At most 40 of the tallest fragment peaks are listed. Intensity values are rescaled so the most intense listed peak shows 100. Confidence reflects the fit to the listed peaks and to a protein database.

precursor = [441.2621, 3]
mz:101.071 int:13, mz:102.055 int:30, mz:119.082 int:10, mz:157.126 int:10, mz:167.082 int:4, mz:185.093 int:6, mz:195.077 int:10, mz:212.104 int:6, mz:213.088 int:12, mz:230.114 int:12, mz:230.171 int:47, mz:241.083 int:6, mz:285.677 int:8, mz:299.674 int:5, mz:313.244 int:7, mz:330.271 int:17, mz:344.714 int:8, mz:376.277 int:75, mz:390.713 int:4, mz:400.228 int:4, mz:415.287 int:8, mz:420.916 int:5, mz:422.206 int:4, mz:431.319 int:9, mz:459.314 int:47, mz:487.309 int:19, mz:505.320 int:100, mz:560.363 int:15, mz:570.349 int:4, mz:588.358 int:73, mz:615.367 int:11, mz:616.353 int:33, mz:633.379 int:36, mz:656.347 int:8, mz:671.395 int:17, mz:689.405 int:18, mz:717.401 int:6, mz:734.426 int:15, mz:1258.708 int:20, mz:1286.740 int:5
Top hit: K(+229.16)TETQEK(+229.16)
Est. probability: 0.75
Alternatives: (+229.16)-KTETQEK(+229.16) - 0.15
The site of the modification is ambiguous.
Ion assignments (top candidate):
* 101.071 = imm. Q
* 102.055 = imm. E
* 212.104 = int(TQ-18)
* 230.114 = int(TQ)
* 230.171 = intact tag
* 285.677 = b3-18^2
* 330.271 = a1
* 376.277 = y1
* 400.228 = b5-18^2
* 431.319 = a2
* 459.314 = b2
* 487.309 = y2-18
* 505.320 = y2
* 560.363 = a3
* 570.349 = b3-18
* 588.358 = b3
* 615.367 = y3-18
* 616.353 = y3-17
* 633.379 = y3
* 671.395 = b4-18
* 689.405 = b4
* 717.401 = y4-17
* 734.426 = y4

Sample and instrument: The sample is from Mus musculus. Sample details: material: brain myelin; mixed conditions: wild type and FA2H knockout at 6, 13 and 17 months. The proteins underwent trypsin digestion. Run on LTQ Orbitrap Velos. These are deconvoluted peaks, so an ion of higher charge, the precursor included, can appear at its 1+ m/z.